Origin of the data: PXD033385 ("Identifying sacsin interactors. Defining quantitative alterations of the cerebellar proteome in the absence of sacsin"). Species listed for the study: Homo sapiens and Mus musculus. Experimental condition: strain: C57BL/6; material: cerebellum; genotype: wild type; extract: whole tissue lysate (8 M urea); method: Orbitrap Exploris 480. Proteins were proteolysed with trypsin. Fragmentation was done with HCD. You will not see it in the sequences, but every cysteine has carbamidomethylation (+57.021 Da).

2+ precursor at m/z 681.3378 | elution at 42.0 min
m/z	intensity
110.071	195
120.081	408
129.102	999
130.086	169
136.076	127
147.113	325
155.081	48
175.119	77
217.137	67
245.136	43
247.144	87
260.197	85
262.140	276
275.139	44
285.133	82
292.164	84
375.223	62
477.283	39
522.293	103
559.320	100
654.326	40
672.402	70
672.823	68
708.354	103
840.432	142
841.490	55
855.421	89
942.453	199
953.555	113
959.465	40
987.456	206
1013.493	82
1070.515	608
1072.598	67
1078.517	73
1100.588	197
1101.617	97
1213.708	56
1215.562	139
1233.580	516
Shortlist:
1. KYGASFGEFIDK (confident)
Chemical formula: C64H92N14O19
Cleavages seen: 10 of 11
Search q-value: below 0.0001
Taxon: Mus musculus
Neutral mass: 1360.661 Da
Assigned peaks:
imm F	120.08
y1-H2O	129.10
y1-NH3	130.09
imm Y	136.08
y1	147.11
y2	262.14
b2-NH3	275.14
b2	292.16
y3	375.22
y4	522.29
b6	654.33
parent-NH3^2	672.82
y6	708.35
y7	855.42
y8	942.45
a9	959.47
b9	987.46
y9	1013.49
y10	1070.52
b11	1215.56
y11	1233.58